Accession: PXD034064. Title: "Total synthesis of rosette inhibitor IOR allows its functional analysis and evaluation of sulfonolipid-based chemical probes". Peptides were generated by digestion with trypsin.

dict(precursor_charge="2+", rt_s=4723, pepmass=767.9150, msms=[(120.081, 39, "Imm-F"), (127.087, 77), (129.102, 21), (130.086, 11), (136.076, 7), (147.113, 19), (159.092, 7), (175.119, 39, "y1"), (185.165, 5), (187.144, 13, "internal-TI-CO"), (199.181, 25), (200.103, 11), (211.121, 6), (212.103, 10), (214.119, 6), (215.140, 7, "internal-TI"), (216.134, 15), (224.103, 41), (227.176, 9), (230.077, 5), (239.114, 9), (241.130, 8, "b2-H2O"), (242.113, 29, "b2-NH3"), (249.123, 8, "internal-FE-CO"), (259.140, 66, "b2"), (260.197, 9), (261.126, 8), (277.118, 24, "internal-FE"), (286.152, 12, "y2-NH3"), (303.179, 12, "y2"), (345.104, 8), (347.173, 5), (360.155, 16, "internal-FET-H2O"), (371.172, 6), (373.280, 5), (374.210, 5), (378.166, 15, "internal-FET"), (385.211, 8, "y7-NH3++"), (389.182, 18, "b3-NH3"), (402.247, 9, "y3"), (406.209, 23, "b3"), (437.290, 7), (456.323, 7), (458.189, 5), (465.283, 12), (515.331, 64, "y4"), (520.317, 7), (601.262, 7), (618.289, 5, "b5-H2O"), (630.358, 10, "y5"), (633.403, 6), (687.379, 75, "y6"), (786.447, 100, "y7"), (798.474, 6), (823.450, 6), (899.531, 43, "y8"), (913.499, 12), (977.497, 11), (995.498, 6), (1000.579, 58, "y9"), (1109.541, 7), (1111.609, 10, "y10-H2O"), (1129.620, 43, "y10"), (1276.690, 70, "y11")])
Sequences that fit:
- SK[Carbamyl]FETIVGDLVQR - 85%
PTMs: carbamylation on K2 | Theoretical neutral mass: 1533.8151 Da | Precursor mass error: +0.2 ppm | Cleavages seen: 11 of 12 | Protein: Chaperone DnaK (PTSG_10149, F2UQG0)